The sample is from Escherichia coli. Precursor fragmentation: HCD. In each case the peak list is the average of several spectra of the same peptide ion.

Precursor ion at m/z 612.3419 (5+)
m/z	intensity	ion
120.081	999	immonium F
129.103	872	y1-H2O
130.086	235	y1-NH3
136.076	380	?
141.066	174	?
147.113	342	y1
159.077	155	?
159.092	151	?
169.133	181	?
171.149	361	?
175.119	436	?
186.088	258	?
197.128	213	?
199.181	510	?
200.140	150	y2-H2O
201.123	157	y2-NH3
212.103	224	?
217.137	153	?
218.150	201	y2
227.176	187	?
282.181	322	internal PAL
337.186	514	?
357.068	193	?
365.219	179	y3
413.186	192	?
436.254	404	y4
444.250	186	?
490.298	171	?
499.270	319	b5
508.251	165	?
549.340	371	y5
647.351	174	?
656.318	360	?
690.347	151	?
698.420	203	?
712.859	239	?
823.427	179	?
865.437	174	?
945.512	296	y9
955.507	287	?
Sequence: KMAPALLTGNTIVIKPSEFTPNNAIAFAK (prob. 90%)
Modified residues: none | Molecular formula: C140H229N35O39S | Share of listed intensity explained: 42% | Backbone bonds with an ion: 7 of 28 | Protein match: Lactaldehyde dehydrogenase (aldA, P25553) | Species: Escherichia coli | Residues the ladder does not order: K1-A5, L6-T20, P21-A24